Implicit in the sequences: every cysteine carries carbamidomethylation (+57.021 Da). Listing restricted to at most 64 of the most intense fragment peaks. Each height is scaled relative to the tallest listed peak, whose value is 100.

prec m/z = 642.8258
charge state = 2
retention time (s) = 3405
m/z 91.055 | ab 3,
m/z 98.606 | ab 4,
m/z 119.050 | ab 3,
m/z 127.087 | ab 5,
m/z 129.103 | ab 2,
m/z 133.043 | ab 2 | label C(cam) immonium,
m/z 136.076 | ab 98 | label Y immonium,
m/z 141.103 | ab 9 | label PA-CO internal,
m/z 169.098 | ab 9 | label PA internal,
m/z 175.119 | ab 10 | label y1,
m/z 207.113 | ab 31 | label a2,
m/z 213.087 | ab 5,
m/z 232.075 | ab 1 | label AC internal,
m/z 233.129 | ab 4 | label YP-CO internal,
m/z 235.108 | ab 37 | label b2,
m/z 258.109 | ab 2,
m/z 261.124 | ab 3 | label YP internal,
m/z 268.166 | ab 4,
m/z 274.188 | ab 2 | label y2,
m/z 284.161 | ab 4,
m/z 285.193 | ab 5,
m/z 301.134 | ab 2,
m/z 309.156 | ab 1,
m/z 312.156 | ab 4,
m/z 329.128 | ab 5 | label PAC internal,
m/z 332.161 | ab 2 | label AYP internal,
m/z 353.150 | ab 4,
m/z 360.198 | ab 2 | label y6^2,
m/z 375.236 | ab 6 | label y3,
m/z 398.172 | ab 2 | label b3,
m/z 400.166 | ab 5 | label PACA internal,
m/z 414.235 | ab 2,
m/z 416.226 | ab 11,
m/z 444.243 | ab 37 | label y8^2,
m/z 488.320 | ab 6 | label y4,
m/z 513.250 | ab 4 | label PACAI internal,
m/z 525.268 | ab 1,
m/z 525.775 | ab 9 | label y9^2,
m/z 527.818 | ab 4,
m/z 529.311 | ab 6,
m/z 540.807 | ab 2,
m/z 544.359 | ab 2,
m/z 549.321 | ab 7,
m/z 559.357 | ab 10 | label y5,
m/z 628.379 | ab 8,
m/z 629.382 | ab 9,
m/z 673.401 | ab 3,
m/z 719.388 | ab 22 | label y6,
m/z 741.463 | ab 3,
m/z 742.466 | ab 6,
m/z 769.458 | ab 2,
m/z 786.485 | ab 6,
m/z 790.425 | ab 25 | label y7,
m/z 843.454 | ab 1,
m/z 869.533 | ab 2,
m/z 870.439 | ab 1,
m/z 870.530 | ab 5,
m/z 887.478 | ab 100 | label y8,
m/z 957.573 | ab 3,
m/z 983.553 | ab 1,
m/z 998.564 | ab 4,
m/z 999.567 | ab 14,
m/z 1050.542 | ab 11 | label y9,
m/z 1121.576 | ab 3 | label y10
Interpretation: YAYPACAITVR (prob. 0.99)
Mods: only the fixed ones | Backbone bonds with an ion: 10 of 10 | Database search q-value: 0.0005 | Residues the ladder does not order: none

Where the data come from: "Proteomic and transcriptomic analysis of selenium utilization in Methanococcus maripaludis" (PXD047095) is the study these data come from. Biological source: Methanococcus maripaludis. The study asks which genes and proteins of the methanogenic archaeon Methanococcus maripaludis respond to selenium supply. Five replicate cultures grown with selenite (culture 0) were serially passaged eight times in selenium-free medium (cultures 1 to 8), and the proteome and transcriptome of selenium-adequate and selenium-depleted cells were compared. Selenium sources and putative transporter mutants were further tested with a reporter strain. Sample conditions: strain: JJ (DSM 2067); genome: CP026606; material: cells; medium: McSe medium. The sample was digested using trypsin. Instrument: Q Exactive; fragmentation: HCD.